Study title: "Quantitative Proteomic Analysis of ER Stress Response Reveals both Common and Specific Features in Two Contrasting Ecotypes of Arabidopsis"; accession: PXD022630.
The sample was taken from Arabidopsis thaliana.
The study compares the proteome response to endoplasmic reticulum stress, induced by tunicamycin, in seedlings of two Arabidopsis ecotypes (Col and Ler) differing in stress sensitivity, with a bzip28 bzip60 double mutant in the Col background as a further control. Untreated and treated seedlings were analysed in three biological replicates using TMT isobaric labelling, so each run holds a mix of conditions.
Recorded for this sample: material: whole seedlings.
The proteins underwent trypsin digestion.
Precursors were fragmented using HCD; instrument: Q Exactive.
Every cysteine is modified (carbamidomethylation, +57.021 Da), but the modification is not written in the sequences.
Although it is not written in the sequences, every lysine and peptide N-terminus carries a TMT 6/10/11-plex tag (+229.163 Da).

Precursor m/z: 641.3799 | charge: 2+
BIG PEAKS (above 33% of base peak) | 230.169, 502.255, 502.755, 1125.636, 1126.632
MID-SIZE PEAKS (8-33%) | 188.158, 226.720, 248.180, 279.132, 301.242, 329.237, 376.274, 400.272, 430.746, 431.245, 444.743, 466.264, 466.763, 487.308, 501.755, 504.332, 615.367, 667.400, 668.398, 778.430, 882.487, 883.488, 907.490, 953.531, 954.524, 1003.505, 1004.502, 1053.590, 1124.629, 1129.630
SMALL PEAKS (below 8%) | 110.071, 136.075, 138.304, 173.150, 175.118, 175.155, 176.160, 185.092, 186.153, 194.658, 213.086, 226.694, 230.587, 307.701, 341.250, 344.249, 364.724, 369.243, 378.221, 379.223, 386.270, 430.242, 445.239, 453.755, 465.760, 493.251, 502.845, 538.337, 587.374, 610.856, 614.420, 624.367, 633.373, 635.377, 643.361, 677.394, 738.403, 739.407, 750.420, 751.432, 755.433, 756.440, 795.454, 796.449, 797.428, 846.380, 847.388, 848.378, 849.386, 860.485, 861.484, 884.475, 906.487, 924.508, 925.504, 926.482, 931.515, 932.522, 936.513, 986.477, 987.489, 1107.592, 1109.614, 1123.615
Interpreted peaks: y1 +K 376.27; y2 +Q 504.33; y3 +Y 667.40; y4 +Q 795.45; y5 +S 882.49; y6 +A 953.53; b1 +V 329.24; b2 +A 400.27; b3 +S 487.31; b4 +Q 615.37; b5 +Y 778.43; b6 +Q 906.49; y6-NH3 936.51; a1 301.24; a4 587.37; imm. Y 136.08; tag ion 230.17
Rank 1: VASQYQK - 0.99
PTMs: only the fixed ones; Formula: C52[13C]8H98N12[15N]2O16; Precursor mass error: -3.3 ppm; Backbone bonds with an ion: 6 of 6; Residues whose order the peaks leave open: none